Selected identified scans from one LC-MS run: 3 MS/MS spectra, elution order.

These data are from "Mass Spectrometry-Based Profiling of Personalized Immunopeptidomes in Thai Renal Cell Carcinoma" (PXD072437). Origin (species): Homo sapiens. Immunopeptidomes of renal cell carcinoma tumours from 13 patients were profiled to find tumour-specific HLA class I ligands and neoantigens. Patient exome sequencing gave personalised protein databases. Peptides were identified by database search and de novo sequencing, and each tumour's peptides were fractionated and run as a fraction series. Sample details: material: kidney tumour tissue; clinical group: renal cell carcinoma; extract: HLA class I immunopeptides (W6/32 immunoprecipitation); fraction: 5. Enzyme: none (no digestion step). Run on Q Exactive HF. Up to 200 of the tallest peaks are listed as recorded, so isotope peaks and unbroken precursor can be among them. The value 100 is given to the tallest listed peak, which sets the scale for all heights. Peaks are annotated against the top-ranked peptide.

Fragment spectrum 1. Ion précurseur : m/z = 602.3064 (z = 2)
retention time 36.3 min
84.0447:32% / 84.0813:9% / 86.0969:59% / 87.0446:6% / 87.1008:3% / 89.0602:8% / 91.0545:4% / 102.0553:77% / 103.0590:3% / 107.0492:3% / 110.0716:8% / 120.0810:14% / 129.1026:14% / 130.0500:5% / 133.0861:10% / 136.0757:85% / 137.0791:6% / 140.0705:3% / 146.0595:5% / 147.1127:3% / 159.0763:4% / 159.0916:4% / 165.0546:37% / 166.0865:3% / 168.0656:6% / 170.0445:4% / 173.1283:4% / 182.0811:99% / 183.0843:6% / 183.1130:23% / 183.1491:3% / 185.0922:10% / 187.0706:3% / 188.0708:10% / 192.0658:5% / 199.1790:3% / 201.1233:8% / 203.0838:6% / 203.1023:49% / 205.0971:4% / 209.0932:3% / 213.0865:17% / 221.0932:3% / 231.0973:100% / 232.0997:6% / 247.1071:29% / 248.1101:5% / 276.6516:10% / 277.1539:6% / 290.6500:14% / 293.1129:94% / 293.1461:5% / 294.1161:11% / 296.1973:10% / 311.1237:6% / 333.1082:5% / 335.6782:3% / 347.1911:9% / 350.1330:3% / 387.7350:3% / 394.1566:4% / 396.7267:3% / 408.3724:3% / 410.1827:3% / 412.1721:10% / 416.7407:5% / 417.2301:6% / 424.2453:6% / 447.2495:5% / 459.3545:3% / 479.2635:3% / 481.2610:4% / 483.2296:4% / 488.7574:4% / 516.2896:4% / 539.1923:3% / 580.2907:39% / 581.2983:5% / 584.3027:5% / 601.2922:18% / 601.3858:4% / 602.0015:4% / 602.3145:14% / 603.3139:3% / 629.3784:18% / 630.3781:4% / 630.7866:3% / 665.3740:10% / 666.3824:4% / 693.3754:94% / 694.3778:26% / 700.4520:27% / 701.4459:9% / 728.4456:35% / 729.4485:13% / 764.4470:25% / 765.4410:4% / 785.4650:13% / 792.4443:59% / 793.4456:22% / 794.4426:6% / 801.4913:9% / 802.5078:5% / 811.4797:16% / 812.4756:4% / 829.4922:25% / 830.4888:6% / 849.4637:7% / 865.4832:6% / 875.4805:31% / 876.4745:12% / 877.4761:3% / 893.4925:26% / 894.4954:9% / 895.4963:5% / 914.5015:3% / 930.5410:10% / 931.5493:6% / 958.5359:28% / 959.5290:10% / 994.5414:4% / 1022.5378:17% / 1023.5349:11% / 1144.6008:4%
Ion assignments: {"182.0811": "y1", "311.1237": "y2", "412.1721": "y3", "417.2301": "b3", "580.2907": "b4", "290.6500": "b4 2+", "693.3754": "b5", "347.1911": "b5 2+", "792.4443": "b6", "396.7267": "b6 2+", "893.4925": "b7", "447.2495": "b7 2+", "1022.5378": "b8", "293.1129": "y2-H2O", "394.1566": "y3-H2O", "516.2896": "b4-CH4SO", "629.3784": "b5-CH4SO", "728.4456": "b6-CH4SO", "829.4922": "b7-CH4SO", "875.4805": "b7-H2O", "958.5359": "b8-CH4SO", "665.3740": "a5", "764.4470": "a6", "994.5414": "a8", "602.3145": "prec 2+", "173.1283": "int VT-CO", "183.1130": "int VT-H2O", "201.1233": "int VT", "203.1023": "int TE-CO", "213.0865": "int TE-H2O", "231.0973": "int TE", "277.1539": "int IY", "84.0447": "imm. E-H2O", "86.0969": "imm. L/I", "102.0553": "imm. E", "136.0757": "imm. Y", "87.1008": "imm. L/I 13C", "103.0590": "imm. E 13C", "137.0791": "imm. Y 13C", "183.0843": "y1 13C", "232.0997": "int TE 13C", "294.1161": "y2-H2O 13C", "581.2983": "b4 13C", "630.3781": "b5-CH4SO 13C", "666.3824": "a5 13C", "694.3778": "b5 13C", "729.4485": "b6-CH4SO 13C", "765.4410": "a6 13C", "793.4456": "b6 13C", "794.4426": "b6 13C2", "830.4888": "b7-CH4SO 13C", "876.4745": "b7-H2O 13C", "877.4761": "b7-H2O 13C2", "894.4954": "b7 13C", "895.4963": "b7 13C2", "959.5290": "b8-CH4SO 13C", "1023.5349": "b8 13C"}
Peptide: RM(ox)IYLVTEY
Match probability: 99%
Calculated monoisotopic mass: 1202.6005 Da
Precursor error: -1.9 ppm

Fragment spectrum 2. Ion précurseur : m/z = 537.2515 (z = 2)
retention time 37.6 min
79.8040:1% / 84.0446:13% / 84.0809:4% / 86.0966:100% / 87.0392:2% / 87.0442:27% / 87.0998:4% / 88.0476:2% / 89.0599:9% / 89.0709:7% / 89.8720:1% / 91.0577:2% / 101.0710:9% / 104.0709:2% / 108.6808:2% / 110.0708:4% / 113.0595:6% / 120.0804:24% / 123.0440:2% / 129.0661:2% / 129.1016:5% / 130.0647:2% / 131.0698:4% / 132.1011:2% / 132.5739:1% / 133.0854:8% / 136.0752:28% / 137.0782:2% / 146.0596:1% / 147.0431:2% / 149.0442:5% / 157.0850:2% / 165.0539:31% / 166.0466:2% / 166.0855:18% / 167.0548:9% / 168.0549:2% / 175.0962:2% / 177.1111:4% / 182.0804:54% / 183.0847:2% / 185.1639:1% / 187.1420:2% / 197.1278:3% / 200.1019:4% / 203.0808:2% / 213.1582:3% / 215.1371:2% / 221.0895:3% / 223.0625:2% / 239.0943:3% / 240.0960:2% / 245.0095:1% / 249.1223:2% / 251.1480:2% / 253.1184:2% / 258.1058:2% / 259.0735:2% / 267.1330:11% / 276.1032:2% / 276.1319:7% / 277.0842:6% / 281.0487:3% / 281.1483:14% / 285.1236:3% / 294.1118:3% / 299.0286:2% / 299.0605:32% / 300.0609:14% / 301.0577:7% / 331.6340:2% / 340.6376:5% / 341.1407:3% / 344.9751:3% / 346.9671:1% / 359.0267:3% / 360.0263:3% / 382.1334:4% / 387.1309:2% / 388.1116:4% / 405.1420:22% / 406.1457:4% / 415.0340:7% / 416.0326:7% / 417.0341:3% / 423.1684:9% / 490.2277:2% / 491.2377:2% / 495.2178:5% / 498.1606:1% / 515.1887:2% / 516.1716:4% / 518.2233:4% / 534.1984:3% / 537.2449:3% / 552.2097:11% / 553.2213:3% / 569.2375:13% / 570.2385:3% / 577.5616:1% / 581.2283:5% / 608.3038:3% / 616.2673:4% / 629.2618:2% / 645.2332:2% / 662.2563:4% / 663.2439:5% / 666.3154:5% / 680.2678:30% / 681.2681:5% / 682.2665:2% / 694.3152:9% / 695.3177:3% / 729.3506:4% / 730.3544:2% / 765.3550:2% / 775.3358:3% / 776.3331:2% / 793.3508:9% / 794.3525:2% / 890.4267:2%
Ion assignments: {"182.0804": "y1", "281.1483": "y2", "276.1319": "b2", "423.1684": "b3", "552.2097": "b4", "680.2678": "b5", "793.3508": "b6", "534.1984": "b4-H2O", "616.2673": "b5-CH4SO", "662.2563": "b5-H2O", "663.2439": "b5-NH3", "729.3506": "b6-CH4SO", "775.3358": "b6-H2O", "765.3550": "a6", "537.2449": "prec 2+", "185.1639": "int IV-CO", "213.1582": "int IV", "240.0960": "int EQ-H2O", "258.1058": "int EQ", "259.0735": "int M(ox)E-H2O", "276.1032": "int QM(ox)", "277.0842": "int M(ox)E", "387.1309": "int QM(ox)E-H2O", "405.1420": "int QM(ox)E", "518.2233": "int M(ox)EQI", "84.0446": "imm. E-H2O", "86.0966": "imm. L/I", "101.0710": "imm. Q", "120.0804": "imm. F", "136.0752": "imm. Y", "87.0998": "imm. L/I 13C", "137.0782": "imm. Y 13C", "183.0847": "y1 13C", "406.1457": "int QM(ox)E 13C", "553.2213": "b4 13C", "681.2681": "b5 13C", "682.2665": "b5 13C2", "730.3544": "b6-CH4SO 13C", "776.3331": "b6-H2O 13C", "794.3525": "b6 13C"}
Peptide: FQM(ox)EQIVY
Match probability: 98%
Calculated monoisotopic mass: 1072.4899 Da
Precursor error: -1.4 ppm

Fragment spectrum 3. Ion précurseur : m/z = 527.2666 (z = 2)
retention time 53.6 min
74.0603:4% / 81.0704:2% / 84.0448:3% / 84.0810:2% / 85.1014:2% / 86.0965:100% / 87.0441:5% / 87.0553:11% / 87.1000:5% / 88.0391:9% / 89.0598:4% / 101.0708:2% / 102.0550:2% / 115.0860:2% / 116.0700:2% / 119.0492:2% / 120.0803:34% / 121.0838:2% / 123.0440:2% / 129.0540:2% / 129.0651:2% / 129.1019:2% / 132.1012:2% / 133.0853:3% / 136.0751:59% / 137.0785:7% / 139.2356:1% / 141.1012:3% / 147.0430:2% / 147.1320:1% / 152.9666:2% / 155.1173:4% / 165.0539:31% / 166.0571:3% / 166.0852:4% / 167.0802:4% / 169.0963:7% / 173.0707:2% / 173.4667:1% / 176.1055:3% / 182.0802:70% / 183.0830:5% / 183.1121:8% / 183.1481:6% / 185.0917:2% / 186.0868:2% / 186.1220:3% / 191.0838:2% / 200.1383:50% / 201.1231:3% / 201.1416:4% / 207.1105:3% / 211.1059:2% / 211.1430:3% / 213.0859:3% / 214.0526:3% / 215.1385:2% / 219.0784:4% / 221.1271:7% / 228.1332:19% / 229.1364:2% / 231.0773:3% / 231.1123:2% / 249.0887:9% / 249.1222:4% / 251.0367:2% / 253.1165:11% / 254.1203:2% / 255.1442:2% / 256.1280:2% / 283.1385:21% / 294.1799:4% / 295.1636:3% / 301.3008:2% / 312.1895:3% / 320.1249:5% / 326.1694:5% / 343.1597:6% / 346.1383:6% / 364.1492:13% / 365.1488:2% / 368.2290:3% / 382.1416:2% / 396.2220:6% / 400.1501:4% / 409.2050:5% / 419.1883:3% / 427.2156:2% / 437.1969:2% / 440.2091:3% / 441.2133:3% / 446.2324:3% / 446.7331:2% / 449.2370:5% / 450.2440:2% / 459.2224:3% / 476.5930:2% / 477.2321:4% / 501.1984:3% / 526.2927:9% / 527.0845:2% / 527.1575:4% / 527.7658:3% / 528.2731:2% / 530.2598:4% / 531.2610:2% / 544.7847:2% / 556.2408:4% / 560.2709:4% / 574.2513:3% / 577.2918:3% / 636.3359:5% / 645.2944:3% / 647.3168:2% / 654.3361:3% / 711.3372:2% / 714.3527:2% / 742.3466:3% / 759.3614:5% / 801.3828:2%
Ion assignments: {"182.0802": "y1", "295.1636": "y2", "409.2050": "y3", "577.2918": "y5", "249.1222": "b2", "364.1492": "b3", "477.2321": "b4", "759.3614": "b7", "560.2709": "y5-NH3", "231.1123": "b2-H2O", "346.1383": "b3-H2O", "459.2224": "b4-H2O", "221.1271": "a2", "449.2370": "a4", "141.1012": "int PA-CO", "169.0963": "int PA", "183.1481": "int LP-CO", "186.0868": "int AN", "200.1383": "int NL-CO", "211.1430": "int LP", "228.1332": "int NL", "283.1385": "int PAN", "326.1694": "int DLP", "396.2220": "int LPAN", "427.2156": "int TDLP", "74.0603": "imm. T", "86.0965": "imm. L/I", "87.0553": "imm. N", "88.0391": "imm. D", "120.0803": "imm. F", "136.0751": "imm. Y", "87.1000": "imm. L/I 13C", "121.0838": "imm. F 13C", "137.0785": "imm. Y 13C", "183.0830": "y1 13C", "201.1416": "int NL-CO 13C", "229.1364": "int NL 13C", "365.1488": "b3 13C", "450.2440": "a4 13C"}
Peptide: FTDLPANLY
Match probability: 99%
Calculated monoisotopic mass: 1052.5179 Da
Precursor error: +0.7 ppm